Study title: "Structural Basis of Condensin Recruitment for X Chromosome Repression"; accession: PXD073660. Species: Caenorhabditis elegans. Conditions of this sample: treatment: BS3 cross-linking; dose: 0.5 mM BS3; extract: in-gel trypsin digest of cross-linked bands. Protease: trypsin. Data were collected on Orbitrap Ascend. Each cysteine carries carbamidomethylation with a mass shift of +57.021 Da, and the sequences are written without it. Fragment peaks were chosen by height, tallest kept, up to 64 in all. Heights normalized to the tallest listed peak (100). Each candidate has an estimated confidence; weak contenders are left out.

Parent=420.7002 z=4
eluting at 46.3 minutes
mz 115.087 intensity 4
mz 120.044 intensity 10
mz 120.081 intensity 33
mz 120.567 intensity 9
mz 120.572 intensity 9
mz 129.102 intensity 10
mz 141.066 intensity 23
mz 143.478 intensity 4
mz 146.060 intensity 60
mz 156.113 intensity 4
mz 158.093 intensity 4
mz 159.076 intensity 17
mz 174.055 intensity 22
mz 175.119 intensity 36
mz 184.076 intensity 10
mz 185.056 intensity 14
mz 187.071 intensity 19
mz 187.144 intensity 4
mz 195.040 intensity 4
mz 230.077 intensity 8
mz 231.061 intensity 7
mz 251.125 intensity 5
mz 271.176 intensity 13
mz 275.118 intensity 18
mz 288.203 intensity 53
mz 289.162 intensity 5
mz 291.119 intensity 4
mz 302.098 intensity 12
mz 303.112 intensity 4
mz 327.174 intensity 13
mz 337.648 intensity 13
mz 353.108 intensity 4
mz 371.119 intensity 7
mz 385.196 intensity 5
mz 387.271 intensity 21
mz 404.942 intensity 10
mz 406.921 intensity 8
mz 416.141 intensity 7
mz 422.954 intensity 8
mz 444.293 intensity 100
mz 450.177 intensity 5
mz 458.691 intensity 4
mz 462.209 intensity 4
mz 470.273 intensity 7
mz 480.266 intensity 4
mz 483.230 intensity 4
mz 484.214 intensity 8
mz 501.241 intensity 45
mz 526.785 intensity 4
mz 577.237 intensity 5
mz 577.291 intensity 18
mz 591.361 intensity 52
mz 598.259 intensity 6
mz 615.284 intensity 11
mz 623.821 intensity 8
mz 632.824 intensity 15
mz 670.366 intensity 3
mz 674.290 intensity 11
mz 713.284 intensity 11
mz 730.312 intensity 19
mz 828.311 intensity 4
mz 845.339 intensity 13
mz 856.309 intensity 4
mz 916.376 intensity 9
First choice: ADDNPDRDW(kyn)FGVIR
Match probability: 90%
Calculated mass: 1678.7699 Da; Precursor error: +1.0 ppm; Explained intensity: 50%; Bond coverage: 10 of 13; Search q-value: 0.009; Source protein: Condensin complex subunit 1 (dpy-28, Q9U2M1); Precursor neutral mass: 1678.772 Da
Peak annotations: {"y1 +R": 175.12, "y2 +I": 288.20, "y3 +V": 387.27, "y4 +G": 444.29, "y5 +F": 591.36, "y8++ +RDW(kyn)": 526.79, "y10++ +PD": 632.82, "b2 +AD": 187.07, "b3 +D": 302.10, "b4 +N": 416.14, "b8++": 450.18, "y1-NH3": 158.09, "y2-NH3": 271.18, "y10-H2O++": 623.82, "a2": 159.08, "DN internal": 230.08, "DD internal": 231.06, "RDW(kyn) internal": 462.21, "NPDR internal": 483.23, "PDRD internal": 484.21, "DRDW(kyn) internal": 577.24, "PDRDW(kyn) internal": 674.29, "Imm-F": 120.08}